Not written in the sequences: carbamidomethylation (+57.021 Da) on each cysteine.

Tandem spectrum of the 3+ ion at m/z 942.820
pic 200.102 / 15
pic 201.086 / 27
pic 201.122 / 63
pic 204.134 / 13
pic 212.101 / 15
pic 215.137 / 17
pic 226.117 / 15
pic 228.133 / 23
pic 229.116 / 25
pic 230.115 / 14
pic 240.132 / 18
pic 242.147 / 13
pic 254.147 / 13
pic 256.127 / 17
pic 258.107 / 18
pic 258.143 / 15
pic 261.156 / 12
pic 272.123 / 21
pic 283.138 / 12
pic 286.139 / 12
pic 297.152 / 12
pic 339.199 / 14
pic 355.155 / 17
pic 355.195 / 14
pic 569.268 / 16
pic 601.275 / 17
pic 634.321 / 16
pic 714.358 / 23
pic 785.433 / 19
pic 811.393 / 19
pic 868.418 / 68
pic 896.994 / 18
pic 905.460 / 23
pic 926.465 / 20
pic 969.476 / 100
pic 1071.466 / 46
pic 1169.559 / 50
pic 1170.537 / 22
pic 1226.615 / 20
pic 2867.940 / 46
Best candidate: VGDTVEIVGLKDTQTTTVTGIEM[Oxidation]FQK (confidence 0.90)
Modifications: oxidation on M23; Chemical formula: C122H204N30O44S; Theoretical neutral mass: 2825.4368 Da; Bond coverage: 6 of 25; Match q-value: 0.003; Stretches of unproven order: V1-D3, T4-E6, V8-T19, I21-E22, M23-K26
Annotated peaks:
  258.143 y2-NH3
  272.123 b3
  355.155 b4-H2O
  569.268 y4
  601.275 b6
  714.358 b7
  811.393 y6
  868.418 y7
  905.460 y8-CH4SO

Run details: organism=Phaeocystis antarctica. Cleaved with trypsin. MS/MS acquired on Q Exactive.